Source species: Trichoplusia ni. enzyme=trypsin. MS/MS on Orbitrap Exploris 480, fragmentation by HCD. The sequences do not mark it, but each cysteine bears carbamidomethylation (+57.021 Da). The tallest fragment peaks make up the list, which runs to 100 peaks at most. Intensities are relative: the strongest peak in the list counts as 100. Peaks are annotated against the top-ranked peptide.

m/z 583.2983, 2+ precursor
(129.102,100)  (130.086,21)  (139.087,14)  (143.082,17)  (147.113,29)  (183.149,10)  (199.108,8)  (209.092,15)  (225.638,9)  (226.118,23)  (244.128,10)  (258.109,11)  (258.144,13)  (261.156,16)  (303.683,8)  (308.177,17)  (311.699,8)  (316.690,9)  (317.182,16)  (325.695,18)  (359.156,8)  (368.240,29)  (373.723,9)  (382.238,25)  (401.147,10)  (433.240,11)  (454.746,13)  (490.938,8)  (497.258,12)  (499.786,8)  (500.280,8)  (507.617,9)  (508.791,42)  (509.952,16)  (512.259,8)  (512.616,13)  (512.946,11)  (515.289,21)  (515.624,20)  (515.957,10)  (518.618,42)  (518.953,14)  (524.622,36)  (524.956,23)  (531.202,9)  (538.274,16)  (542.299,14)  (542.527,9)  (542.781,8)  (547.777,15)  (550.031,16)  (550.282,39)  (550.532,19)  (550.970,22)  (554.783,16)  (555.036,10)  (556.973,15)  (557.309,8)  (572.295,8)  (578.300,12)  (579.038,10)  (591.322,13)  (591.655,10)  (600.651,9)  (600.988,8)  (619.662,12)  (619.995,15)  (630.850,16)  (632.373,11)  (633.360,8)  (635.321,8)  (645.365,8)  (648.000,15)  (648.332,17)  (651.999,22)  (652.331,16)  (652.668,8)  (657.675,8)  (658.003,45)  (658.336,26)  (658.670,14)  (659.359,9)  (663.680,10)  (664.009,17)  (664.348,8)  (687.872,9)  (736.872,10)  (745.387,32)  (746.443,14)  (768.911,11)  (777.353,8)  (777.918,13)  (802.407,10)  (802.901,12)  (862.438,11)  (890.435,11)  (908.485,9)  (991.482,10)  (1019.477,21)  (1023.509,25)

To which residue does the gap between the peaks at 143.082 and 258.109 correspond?
The separation is 115.027, consistent with aspartate (D) at residue mass 115.027.

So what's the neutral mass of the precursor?
1164.582 Da, which is the difference m/z − 1.00728 multiplied by 2.

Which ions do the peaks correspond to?
147.113 y1 +K
632.373 y5
316.690 y5²⁺
908.485 y7 +FE
454.746 y7²⁺
1023.509 y8 +D
512.259 y8²⁺
547.777 y9²⁺ +A
143.082 b2 +AA
258.109 b3 +D
777.353 b7
890.435 b8 +I
1019.477 b9 +E
129.102 y1-H2O
130.086 y1-NH3
258.144 y2-H2O
308.177 y5-NH3²⁺
862.438 a8
991.482 a9

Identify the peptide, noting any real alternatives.
AADFERSIEK (0.99)

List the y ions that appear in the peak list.
y1, y5, y7, y8 and y9.

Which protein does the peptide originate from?
Tetratricopeptide repeat protein 1-like (LOC113492250, A0A7E5VAX7), residues 130 to 139 (shared; other genes: 1).

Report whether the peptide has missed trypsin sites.
missed=1; after R6.